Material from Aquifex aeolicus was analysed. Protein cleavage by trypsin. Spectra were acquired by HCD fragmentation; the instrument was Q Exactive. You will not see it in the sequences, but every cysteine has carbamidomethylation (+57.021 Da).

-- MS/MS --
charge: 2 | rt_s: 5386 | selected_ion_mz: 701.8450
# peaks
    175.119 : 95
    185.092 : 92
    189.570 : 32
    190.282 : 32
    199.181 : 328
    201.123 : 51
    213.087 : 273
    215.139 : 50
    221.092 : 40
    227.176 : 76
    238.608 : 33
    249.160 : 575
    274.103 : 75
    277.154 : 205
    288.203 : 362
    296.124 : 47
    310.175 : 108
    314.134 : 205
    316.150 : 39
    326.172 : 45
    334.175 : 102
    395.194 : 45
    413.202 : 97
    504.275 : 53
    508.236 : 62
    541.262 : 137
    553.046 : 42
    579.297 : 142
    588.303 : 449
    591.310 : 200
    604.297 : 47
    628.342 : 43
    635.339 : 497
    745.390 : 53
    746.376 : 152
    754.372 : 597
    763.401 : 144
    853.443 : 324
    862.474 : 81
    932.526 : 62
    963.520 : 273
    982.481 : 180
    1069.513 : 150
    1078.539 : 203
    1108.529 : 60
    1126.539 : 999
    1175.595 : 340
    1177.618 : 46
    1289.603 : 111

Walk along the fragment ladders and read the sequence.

The precursor has m/z 701.8450 and charge 2+, which gives a neutral mass of 1401.675 Da.

y series, C-terminal residue first, counted from water plus a proton (19.018):
y1 175.119: +156.101 = R
y2 288.203: +113.084 = L/I
y4 504.275: +216.072 = maybe D + T, or E + S; order not shown
y5 591.310: +87.035 = S
y6 754.372: +163.062 = Y
y7 853.443: +99.071 = V
y8 982.481: +129.038 = E
y9 1069.513: +87.032 = S
y10 1126.539: +57.026 = G
y11 1289.603: +163.064 = Y
End of the y ladder to MH+: 113.08 = L/I

b ladder, starting at 1.007 for a proton, read from the N-terminus:
b2 277.154: +276.147 = maybe L/I + Y; order not shown
b3 334.175: +57.021 = G

Reading, N- to C-terminus: LYGSEVYS<gap 216.072>LR (unresolved stretches are given as masses). L stands for leucine or isoleucine, which have the same mass.

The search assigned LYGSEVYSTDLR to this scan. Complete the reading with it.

The gap of 216.072 is TD, calculated 216.075.
Calculated mass 1401.678 Da; observed 1401.675 Da.

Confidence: confident, 99%
Fragment matches: 175.119 y1; 221.092 internal YG; 249.160 a2; 274.103 internal GSE; 277.154 b2; 288.203 y2; 316.150 internal SEV; 334.175 b3; 504.275 y4; 591.310 y5; 754.372 y6; 853.443 y7; 982.481 y8; 1069.513 y9; 1108.529 y10-H2O; 1126.539 y10; 1289.603 y11